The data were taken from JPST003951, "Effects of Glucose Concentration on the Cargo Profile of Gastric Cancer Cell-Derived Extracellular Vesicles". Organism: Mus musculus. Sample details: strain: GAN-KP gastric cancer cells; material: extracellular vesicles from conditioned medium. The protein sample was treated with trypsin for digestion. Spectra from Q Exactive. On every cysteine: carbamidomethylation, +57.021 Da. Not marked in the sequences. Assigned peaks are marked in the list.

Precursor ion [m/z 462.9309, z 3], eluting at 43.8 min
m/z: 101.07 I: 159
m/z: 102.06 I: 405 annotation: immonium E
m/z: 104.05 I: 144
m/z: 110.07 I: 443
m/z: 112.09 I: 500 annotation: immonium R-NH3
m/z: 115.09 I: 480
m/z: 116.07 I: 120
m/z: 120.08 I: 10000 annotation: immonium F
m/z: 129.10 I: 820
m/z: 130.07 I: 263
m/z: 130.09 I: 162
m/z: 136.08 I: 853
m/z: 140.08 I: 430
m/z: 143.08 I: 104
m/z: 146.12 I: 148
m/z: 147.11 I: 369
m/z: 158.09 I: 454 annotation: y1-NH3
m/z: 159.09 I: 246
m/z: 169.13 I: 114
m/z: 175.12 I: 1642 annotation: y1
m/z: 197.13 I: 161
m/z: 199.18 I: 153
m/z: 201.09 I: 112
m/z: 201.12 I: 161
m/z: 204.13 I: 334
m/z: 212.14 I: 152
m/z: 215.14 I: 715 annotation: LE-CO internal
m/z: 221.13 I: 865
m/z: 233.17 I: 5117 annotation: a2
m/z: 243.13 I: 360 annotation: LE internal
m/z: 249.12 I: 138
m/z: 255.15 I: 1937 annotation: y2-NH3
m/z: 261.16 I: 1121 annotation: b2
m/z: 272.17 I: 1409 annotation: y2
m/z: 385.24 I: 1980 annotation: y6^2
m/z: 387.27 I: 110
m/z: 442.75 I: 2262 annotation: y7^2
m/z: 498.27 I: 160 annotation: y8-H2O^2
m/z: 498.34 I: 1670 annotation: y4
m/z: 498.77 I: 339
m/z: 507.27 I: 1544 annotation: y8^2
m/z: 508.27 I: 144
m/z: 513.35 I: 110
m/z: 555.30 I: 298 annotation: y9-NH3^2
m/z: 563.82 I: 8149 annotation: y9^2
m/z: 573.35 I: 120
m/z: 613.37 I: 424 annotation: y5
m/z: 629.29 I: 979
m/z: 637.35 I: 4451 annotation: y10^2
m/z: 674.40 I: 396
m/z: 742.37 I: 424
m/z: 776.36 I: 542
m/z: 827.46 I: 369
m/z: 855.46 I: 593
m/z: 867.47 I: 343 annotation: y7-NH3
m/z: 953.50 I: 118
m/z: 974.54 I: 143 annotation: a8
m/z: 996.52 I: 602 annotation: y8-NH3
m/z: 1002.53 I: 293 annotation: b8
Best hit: LFLEDRDLLPR
Match probability: 99%
PTMs: none
Molecular formula: C63H103N17O18
Share of listed intensity explained: 80%
Bond coverage: 10 of 10
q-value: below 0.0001
Protein: Single Ig IL-1-related receptor (Sigirr, Q9JLZ8)
Protein positions: 196-206
Neutral mass: 1385.771 Da